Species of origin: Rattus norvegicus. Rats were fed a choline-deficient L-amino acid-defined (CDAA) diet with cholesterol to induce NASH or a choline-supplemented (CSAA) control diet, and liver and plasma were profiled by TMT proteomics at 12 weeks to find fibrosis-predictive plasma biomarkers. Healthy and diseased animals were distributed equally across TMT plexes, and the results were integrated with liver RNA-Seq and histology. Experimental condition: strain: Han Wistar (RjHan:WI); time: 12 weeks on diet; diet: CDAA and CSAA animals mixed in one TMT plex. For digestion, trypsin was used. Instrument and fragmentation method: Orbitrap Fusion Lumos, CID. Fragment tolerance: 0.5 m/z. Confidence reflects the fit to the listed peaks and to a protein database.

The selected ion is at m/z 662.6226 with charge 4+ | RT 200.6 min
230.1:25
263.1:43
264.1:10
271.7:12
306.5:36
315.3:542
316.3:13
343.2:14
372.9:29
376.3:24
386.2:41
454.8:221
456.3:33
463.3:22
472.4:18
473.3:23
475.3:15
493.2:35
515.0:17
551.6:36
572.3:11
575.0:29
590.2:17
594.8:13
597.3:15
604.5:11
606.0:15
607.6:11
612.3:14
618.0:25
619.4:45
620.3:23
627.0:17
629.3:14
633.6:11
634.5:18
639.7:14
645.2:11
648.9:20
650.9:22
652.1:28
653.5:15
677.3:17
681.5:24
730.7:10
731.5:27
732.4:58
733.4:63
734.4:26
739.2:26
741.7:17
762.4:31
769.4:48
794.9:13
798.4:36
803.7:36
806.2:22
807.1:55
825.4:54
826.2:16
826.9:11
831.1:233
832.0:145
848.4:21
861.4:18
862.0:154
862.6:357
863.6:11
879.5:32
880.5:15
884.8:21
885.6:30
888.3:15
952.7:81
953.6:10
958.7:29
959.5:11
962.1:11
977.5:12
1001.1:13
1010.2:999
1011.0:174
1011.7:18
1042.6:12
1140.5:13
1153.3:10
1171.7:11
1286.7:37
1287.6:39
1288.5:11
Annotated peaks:
* 372.9 = y4^2
* 681.5 = y7^2
* 454.8 = y7^3
* 803.7 = y9^2
* 884.8 = y10^2
* 958.7 = y11^2
* 456.3 = b2
* 619.4 = b3
* 732.4 = b4
* 879.5 = b5
* 1286.7 = b8
* 952.7 = b11^2
* 1010.2 = b12^2
* 315.3 = a1 or y3^2
* 620.3 = b3 M+1
* 880.5 = b5 M+1
Candidate: [+229.1629]-ILYLFYEDMK[+229.1629]EDPK[+229.1629]R
Reliability: very high
Modifications: a TMT 6/10/11-plex tag on the N-terminus, a TMT 6/10/11-plex tag on K10 and a TMT 6/10/11-plex tag on K14; Calculated monoisotopic mass: 2646.4700 Da; Precursor error: -3.3 ppm; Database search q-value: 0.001; Measured neutral mass: 2646.461 Da